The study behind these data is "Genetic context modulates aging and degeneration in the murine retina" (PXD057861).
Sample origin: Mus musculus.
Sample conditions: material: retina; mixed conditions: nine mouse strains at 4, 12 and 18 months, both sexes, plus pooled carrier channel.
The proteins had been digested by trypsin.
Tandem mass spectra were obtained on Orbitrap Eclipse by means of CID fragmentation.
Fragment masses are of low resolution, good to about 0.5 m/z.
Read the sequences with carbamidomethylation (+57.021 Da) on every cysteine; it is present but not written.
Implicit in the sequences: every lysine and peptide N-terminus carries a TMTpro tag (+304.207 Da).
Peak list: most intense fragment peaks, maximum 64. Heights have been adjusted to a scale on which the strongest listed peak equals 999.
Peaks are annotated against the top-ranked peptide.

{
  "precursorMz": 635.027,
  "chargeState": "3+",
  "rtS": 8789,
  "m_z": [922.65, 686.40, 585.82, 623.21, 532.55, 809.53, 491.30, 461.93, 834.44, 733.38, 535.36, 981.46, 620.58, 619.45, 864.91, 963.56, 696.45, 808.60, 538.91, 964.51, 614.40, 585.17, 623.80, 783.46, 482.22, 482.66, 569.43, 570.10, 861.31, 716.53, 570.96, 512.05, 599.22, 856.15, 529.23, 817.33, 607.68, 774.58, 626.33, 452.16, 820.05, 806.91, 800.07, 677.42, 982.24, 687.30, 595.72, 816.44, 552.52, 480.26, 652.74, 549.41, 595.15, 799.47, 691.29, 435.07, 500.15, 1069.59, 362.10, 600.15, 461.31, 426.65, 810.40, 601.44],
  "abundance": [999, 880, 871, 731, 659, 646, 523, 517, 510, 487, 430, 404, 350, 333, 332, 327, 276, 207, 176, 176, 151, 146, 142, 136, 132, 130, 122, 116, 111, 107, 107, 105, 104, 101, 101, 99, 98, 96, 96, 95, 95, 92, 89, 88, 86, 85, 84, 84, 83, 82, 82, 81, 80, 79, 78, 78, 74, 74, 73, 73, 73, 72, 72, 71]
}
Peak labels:
491.30  y8 2+
532.55  y4
535.36  b6 2+
585.82  b7 2+
601.44  y5-H2O
619.45  y5
677.42  b9-H2O 2+
686.40  b9 2+
696.45  b3
733.38  y6
799.47  b11-H2O 2+
808.60  b11 2+
809.53  b4
810.40  b4 isotope
816.44  y7-H2O
834.44  y7
856.15  b12-H2O 2+
864.91  b12 2+
922.65  b5
981.46  y8
1069.59  b6
Interpretation: LYDLLFTNSPFLR (0.99)
Mods: only the fixed ones
Molecular formula: C85[13C]7H140N18[15N]2O23
Calculated monoisotopic mass: 1902.0576 Da
Backbone bonds with an ion: 9 of 12
Source protein: Protein Aster-B (Gramd1b, Q80TI0)
Species: Mus musculus
Neutral mass: 1902.059 Da
Residues the ladder does not order: L1-D3, P10-F11